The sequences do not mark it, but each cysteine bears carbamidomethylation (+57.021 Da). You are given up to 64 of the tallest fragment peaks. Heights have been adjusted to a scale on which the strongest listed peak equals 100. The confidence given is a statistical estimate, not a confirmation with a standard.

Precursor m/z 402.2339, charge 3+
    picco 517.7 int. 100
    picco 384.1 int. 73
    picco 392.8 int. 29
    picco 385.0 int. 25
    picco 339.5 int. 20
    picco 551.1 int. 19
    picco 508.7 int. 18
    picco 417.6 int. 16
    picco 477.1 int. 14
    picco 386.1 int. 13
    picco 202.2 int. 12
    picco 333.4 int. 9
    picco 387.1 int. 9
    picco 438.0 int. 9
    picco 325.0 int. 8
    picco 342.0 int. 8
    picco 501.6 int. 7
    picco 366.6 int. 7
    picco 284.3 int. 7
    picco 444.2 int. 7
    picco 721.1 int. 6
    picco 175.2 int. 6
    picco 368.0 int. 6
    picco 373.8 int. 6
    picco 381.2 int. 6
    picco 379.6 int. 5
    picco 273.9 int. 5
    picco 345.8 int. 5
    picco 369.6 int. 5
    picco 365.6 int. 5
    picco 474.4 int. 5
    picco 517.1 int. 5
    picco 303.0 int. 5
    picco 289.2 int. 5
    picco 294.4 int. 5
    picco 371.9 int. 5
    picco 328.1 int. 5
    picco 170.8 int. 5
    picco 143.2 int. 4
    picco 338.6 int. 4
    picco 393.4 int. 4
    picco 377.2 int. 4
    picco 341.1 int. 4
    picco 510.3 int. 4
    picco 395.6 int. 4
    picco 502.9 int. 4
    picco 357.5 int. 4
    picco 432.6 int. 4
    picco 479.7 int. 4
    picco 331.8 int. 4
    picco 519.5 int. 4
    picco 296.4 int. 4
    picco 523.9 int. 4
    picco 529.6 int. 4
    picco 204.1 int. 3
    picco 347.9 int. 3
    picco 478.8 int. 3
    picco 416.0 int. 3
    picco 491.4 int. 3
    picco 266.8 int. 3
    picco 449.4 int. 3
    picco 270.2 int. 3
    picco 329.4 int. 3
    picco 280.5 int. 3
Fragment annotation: 517.7 -> y9 2+, 508.7 -> y9-H2O 2+, 417.6 -> y7 2+ or b8 2+
Proposed sequence: GLSLISMMKPK (good, 95%)
Modified residues: none
Elemental formula: C53H97N13O14S2
Precursor mass error: +6.6 ppm
Share of listed intensity explained: 22%
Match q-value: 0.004
Organism: Trichococcus patagoniensis
Measured neutral mass: 1203.680 Da

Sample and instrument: The sample analysed here came from Trichococcus patagoniensis. Protein digestion was performed with trypsin. Note that the data were acquired on LTQ Orbitrap with CID fragmentation. Expect fragment mass errors of up to 0.5 m/z.